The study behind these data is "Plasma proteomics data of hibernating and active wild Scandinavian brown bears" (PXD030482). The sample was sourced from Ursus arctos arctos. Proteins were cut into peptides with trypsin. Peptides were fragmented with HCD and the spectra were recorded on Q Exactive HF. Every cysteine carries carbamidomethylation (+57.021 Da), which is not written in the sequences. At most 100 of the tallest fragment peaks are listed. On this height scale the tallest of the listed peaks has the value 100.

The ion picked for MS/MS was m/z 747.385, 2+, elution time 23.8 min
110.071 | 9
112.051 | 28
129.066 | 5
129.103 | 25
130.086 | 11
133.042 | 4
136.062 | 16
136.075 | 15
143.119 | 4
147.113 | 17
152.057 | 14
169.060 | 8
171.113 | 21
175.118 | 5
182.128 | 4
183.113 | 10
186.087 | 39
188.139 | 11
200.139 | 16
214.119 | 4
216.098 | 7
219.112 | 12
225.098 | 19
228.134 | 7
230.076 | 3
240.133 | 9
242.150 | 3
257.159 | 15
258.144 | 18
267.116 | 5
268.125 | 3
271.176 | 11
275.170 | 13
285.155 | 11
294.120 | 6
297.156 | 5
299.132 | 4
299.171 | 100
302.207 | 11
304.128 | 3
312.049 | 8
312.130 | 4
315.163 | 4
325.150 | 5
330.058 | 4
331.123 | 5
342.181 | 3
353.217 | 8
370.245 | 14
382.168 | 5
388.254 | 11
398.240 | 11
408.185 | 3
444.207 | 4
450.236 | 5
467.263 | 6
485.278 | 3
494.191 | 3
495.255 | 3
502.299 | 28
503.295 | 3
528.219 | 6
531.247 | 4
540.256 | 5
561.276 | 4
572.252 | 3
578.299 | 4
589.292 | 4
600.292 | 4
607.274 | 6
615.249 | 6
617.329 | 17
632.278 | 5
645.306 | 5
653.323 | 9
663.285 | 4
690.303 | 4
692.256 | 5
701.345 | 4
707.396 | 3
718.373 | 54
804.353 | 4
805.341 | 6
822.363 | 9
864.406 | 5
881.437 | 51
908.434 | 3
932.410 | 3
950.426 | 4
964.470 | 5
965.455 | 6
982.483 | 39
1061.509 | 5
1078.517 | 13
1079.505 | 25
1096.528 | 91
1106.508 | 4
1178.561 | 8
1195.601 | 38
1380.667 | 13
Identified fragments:
  147.113 y(1) +K
  275.170 y(2) +Q
  388.254 y(3) +L
  502.299 y(4) +N
  617.329 y(5) +D
  718.373 y(6) +T
  881.437 y(7) +Y
  982.483 y(8) +T
  1096.528 y(9) +N
  1195.601 y(10) +V
  1380.667 y(12) +GQ
  171.113 b(2) +IG
  299.171 b(3) +Q
  398.240 b(4) +V
  1106.508 b(10)
  129.103 y(1)-H2O
  130.086 y(1)-NH3
  257.159 y(2)-H2O
  258.144 y(2)-NH3
  370.245 y(3)-H2O
  701.345 y(6)-NH3
  864.406 y(7)-NH3
  964.470 y(8)-H2O
  965.455 y(8)-NH3
  1078.517 y(9)-H2O
  1079.505 y(9)-NH3
  540.256 y(9)-NH3++
  1178.561 y(10)-NH3
  589.292 y(10)-H2O++
  653.323 y(11)-H2O++
  495.255 b(5)-NH3
  143.119 a(2)
  271.176 a(3)
  186.087 int. GQ
  200.139 int. QV-CO
  214.119 int. VN
  216.098 int. NT
  228.134 int. QV
  230.076 int. DN
  242.150 int. LQ
  285.155 int. GQV
  331.123 int. TDN
  444.207 int. TDNL
  494.191 int. YTDN
  136.075 immonium Y
Candidates, best first:
  IGQVNTYTDNLQK - 0.99
Modifications: none | Chemical formula: C64H104N18O23 | Calculated monoisotopic mass: 1492.7522 Da | Intensity explained: 70% | Bonds covered: 12 of 12 | Neutral mass: 1492.755 Da | Stretches of unproven order: none